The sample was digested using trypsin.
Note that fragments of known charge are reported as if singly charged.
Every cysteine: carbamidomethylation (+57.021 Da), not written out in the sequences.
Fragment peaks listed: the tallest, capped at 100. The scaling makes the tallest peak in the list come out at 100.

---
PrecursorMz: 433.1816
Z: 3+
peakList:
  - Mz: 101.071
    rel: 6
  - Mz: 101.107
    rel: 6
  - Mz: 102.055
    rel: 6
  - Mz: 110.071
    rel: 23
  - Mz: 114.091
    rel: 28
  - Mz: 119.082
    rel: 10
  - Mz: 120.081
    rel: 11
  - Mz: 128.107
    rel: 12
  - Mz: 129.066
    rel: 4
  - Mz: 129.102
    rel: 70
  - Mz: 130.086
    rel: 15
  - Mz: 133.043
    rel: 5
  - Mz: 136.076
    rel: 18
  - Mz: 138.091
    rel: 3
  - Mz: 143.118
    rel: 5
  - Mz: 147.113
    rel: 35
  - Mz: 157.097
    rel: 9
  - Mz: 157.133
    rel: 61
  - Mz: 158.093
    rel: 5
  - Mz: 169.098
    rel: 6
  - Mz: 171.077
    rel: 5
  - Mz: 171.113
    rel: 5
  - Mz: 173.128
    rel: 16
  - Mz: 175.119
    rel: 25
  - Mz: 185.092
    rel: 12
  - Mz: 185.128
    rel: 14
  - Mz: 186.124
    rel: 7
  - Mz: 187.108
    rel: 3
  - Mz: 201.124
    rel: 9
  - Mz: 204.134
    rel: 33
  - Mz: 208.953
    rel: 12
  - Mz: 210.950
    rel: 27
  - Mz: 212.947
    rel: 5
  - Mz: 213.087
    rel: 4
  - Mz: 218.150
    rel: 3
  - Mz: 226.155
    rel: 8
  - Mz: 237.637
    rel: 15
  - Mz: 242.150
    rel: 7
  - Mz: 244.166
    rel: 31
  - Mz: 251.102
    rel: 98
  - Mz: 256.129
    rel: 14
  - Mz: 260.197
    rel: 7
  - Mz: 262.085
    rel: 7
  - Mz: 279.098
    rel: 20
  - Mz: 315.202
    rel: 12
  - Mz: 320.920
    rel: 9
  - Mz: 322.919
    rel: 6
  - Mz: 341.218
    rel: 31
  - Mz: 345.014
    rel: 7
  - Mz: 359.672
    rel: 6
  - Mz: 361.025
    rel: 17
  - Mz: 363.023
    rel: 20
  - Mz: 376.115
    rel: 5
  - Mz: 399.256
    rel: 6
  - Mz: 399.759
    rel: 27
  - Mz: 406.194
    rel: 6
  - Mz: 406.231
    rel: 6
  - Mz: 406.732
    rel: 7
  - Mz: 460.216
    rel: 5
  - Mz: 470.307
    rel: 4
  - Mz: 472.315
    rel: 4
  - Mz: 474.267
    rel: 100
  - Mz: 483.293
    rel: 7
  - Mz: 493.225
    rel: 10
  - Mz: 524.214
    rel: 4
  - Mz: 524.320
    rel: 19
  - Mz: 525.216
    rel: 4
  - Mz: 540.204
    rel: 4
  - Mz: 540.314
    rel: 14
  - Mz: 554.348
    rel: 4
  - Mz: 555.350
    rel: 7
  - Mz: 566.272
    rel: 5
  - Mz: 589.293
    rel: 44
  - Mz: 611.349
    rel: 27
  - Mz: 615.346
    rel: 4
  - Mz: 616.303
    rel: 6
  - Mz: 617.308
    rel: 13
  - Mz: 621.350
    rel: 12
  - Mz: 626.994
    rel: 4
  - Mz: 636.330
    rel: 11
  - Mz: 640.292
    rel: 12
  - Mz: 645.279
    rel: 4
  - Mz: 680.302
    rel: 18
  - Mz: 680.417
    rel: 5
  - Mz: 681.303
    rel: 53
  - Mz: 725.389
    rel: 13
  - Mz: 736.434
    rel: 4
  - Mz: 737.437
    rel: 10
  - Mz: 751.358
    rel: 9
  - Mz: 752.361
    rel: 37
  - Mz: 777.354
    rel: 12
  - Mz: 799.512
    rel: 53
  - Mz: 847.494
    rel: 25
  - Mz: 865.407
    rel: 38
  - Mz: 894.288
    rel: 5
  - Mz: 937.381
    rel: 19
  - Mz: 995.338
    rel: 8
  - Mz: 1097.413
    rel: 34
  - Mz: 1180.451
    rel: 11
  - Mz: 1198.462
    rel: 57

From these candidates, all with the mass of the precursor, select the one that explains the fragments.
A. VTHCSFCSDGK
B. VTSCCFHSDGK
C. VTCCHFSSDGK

Answer: C, VTCCHFSSDGK.

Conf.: confident
Peaks accounted for: 101.107 is imm K, 110.071 is imm H, 120.081 is imm F, 129.102 is y1-18, 130.086 is y1-17, 133.043 is imm C(cam), 147.113 is y1, 173.128 is a2, 186.124 is y2-18, 187.108 is y2-17, 201.124 is b2, 204.134 is y2, 406.194 is y4, 493.225 is y5, 540.204 is y9-18^2, 640.292 is y6, 777.354 is y7, 937.381 is y8, 1097.413 is y9, 1180.451 is y10-18, 1198.462 is y10